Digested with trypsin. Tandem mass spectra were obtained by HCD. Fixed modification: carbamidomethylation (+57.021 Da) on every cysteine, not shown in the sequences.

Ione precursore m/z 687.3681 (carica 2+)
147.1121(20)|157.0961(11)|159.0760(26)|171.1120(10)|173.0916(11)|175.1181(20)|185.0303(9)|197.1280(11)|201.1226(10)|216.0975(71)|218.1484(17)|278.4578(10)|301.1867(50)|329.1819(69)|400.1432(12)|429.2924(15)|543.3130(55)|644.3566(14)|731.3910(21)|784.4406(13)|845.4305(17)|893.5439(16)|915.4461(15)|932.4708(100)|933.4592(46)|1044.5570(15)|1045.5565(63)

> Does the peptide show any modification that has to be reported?
Nope.

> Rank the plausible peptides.
SAGLLSNSTPVEAK [99%]

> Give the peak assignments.
m/z 147.1121: y1
m/z 159.0760: b2
m/z 171.1120: int GL
m/z 197.1280: int PV
m/z 201.1226: y2-NH3
m/z 216.0975: b3
m/z 218.1484: y2
m/z 301.1867: a4
m/z 329.1819: b4
m/z 543.3130: y5
m/z 644.3566: y6
m/z 731.3910: y7
m/z 845.4305: y8
m/z 915.4461: y9-NH3
m/z 932.4708: y9
m/z 1045.5565: y10